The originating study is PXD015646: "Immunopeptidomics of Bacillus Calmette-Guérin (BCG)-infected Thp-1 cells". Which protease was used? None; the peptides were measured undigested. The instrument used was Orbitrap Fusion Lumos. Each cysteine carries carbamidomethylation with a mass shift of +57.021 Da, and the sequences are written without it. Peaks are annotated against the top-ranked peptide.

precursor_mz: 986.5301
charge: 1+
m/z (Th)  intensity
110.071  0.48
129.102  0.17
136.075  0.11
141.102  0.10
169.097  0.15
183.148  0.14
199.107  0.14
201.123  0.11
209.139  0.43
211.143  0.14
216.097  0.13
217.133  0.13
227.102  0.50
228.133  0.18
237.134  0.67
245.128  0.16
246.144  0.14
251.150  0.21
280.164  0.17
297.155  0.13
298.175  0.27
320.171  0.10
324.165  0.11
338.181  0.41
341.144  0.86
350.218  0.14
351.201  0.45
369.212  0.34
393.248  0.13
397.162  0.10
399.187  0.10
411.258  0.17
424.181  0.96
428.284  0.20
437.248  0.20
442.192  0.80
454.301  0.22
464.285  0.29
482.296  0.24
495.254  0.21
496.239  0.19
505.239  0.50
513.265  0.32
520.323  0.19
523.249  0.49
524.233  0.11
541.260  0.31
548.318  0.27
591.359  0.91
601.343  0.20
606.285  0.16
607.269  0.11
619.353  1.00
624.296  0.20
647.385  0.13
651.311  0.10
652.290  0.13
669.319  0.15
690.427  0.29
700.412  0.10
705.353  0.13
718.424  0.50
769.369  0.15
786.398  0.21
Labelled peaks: {"619.353": "b6", "591.359": "a6", "505.239": "y4", "718.424": "b7", "110.071": "Imm-H", "351.201": "b4-18", "338.181": "SLH internal", "369.212": "b4", "464.285": "b5-18", "690.427": "a7", "298.175": "PIS internal", "548.318": "PISLH internal", "482.296": "b5", "454.301": "a5", "437.248": "SLHV internal", "601.343": "b6-18", "411.258": "PISL internal", "280.164": "PIS-18 internal", "169.097": "b2", "350.218": "LHV internal", "705.353": "y6", "647.385": "PISLHV internal", "324.165": "HVS internal", "136.075": "Imm-Y", "141.102": "a2", "320.171": "SLH-18 internal", "700.412": "b7-18"}
Possible sequences:
- APISLHVSY: high, 99%
Mods: none
Neutral mass: 985.523 Da